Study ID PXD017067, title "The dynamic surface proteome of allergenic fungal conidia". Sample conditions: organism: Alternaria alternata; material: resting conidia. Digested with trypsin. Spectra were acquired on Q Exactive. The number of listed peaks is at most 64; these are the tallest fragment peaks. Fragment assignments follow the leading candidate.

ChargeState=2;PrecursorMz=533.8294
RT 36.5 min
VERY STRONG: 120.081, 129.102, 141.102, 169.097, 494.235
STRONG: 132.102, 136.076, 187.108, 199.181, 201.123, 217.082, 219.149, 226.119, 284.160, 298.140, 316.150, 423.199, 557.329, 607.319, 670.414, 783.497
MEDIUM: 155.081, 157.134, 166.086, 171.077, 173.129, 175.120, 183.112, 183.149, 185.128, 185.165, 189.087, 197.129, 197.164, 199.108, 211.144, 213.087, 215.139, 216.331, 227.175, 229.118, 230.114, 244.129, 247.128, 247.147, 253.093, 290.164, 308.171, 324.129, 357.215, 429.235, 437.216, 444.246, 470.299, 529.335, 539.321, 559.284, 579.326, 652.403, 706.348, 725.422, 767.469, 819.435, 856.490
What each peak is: 187.108 = y2 +AP | 284.160 = y3 +P | 227.175 = b2 +IL | 470.299 = b4 +KD | 557.329 = b5 +S | 670.414 = b6 +L | 783.497 = b7 +L | 169.097 = y2-H2O | 539.321 = b5-H2O | 652.403 = b6-H2O | 199.181 = a2 | 529.335 = a5
Candidate peptides:
- ILKDSLLPAP	possible, 50%
- IIKDSLLPAP	possible, 50%
Observed mass: 1065.644 Da